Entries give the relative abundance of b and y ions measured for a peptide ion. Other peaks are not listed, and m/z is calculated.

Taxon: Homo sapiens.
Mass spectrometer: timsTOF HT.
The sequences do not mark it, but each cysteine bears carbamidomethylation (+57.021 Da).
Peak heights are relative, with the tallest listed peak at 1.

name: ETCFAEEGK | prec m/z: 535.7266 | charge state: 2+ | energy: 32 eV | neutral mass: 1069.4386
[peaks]
{204.13, 0.07} "y2"
{231.10, 0.02} "b2"
{333.18, 0.29} "y3"
{391.13, 0.02} "b3"
{462.22, 0.31} "y4"
{533.26, 1.00} "y5"
{538.20, 0.02} "b4"
{609.23, 0.04} "b5"
{680.33, 0.72} "y6"
{738.28, 0.02} "b6"
{840.36, 0.31} "y7"
{867.32, 0.03} "b7"
{941.40, 0.07} "y8"

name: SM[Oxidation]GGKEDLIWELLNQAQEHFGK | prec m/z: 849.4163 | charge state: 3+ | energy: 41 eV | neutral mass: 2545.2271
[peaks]
{204.13, 0.05} "y2"
{235.07, 0.09} "b2"
{239.11, 0.01} "b5 2+"
{292.10, 0.05} "b3"
{303.63, 0.03} "b6 2+"
{309.16, 0.02} "y5 2+"
{349.12, 0.02} "b4"
{351.20, 0.39} "y3"
{361.14, 0.05} "b7 2+"
{373.19, 0.03} "y6 2+"
{408.70, 0.06} "y7 2+"
{417.69, 0.03} "b8 2+"
{472.73, 0.08} "y8 2+"
{474.23, 0.07} "b9 2+"
{477.21, 0.08} "b5"
{488.26, 0.31} "y4"
{529.75, 0.19} "y9 2+"
{567.27, 0.14} "b10 2+"
{586.30, 0.19} "y10 2+"
{606.26, 0.03} "b6"
{617.30, 0.21} "y5"
{631.79, 0.97} "b11 2+"
{642.84, 0.09} "y11 2+"
{688.33, 0.21} "b12 2+"
{707.36, 0.09} "y12 2+"
{721.28, 0.10} "b7"
{744.87, 0.07} "b13 2+"
{745.36, 0.03} "y6"
{800.40, 0.11} "y13 2+"
{801.90, 0.02} "b14 2+"
{816.40, 0.64} "y7"
{834.37, 0.43} "b8"
{856.94, 0.02} "y14 2+"
{865.92, 0.07} "b15 2+"
{901.44, 0.04} "b16 2+"
{913.48, 0.02} "y15 2+"
{944.46, 0.07} "y8"
{947.45, 1.00} "b9"
{965.47, 0.02} "b17 2+"
{971.00, 0.03} "y16 2+"
{1029.99, 0.03} "b18 2+"
{1035.52, 0.02} "y17 2+"
{1058.50, 0.15} "y9"
{1098.52, 0.07} "b19 2+"
{1099.57, 0.02} "y18 2+"
{1128.08, 0.03} "y19 2+"
{1133.53, 0.22} "b10"
{1156.59, 0.08} "y20 2+"
{1171.59, 0.17} "y10"
{1172.06, 0.09} "b20 2+"
{1200.57, 0.02} "b21 2+"
{1262.57, 0.19} "b11"
{1284.67, 0.04} "y11"
{1375.66, 0.07} "b12"
{1413.71, 0.06} "y12"
{1488.74, 0.02} "b13"
{1599.79, 0.03} "y13"
{1602.78, 0.02} "b14"

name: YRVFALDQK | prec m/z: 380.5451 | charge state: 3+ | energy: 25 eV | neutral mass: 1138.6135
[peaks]
{275.17, 1.00} "y2"
{320.17, 0.35} "b2"
{390.20, 0.92} "y3"
{419.24, 0.61} "b3"
{503.28, 0.20} "y4"
{566.31, 0.23} "b4"
{574.32, 0.54} "y5"
{637.35, 0.21} "b5"
{750.43, 0.24} "b6"
{865.46, 0.32} "b7"

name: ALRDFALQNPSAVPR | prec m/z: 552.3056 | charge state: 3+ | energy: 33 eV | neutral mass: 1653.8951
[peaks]
{442.28, 0.41} "y4"
{529.31, 0.55} "y5"
{603.32, 0.60} "b5"
{626.36, 1.00} "y6"
{674.36, 0.74} "b6"
{740.40, 0.47} "y7"
{787.45, 0.43} "b7"
{915.50, 0.39} "b8"
{1029.55, 0.25} "b9"

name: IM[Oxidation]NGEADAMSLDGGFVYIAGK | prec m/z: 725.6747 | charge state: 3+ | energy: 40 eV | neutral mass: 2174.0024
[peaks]
{261.13, 0.28} "b2"
{275.17, 0.36} "y3"
{375.17, 0.40} "b3"
{388.26, 0.42} "y4"
{432.19, 0.38} "b4"
{551.32, 1.00} "y5"
{561.23, 0.29} "b5"
{632.27, 0.62} "b6"
{650.39, 0.43} "y6"
{747.30, 0.53} "b7"
{797.46, 0.81} "y7"
{818.33, 0.36} "b8"
{854.48, 0.88} "y8"
{911.50, 0.63} "y9"
{949.38, 0.15} "b9"
{1026.53, 0.61} "y10"
{1139.61, 0.24} "y11"
{1226.64, 0.47} "y12"

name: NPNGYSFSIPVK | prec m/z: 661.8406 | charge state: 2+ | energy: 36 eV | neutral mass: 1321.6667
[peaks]
{212.10, 0.12} "b2"
{246.18, 0.25} "y2"
{326.15, 0.19} "b3"
{343.23, 1.00} "y3"
{383.17, 0.35} "b4"
{456.32, 0.57} "y4"
{543.35, 0.22} "y5"
{546.23, 0.22} "b5"
{633.26, 0.27} "b6"
{690.42, 0.59} "y6"
{777.45, 0.42} "y7"
{780.33, 0.12} "b7"
{867.36, 0.09} "b8"
{940.51, 0.32} "y8"
{980.45, 0.10} "b9"
{997.54, 0.27} "y9"
{1077.50, 0.07} "b10"
{1111.58, 0.28} "y10"
{1176.57, 0.09} "b11"
{1208.63, 0.09} "y11"

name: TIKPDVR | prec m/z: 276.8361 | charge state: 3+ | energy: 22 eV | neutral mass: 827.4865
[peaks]
{243.64, 0.38} "y4 2+"
{274.19, 1.00} "y2"
{278.16, 0.33} "b5 2+"
{307.68, 0.22} "y5 2+"
{389.21, 0.49} "y3"
{486.27, 0.70} "y4"
{614.36, 0.43} "y5"

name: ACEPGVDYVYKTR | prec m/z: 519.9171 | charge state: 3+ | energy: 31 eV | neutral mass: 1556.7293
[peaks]
{404.26, 0.52} "y3"
{472.75, 0.46} "y7 2+"
{550.79, 0.66} "y9 2+"
{567.32, 0.31} "y4"
{599.32, 1.00} "y10 2+"
{666.39, 0.81} "y5"
{829.46, 0.46} "y6"
{944.48, 0.26} "y7"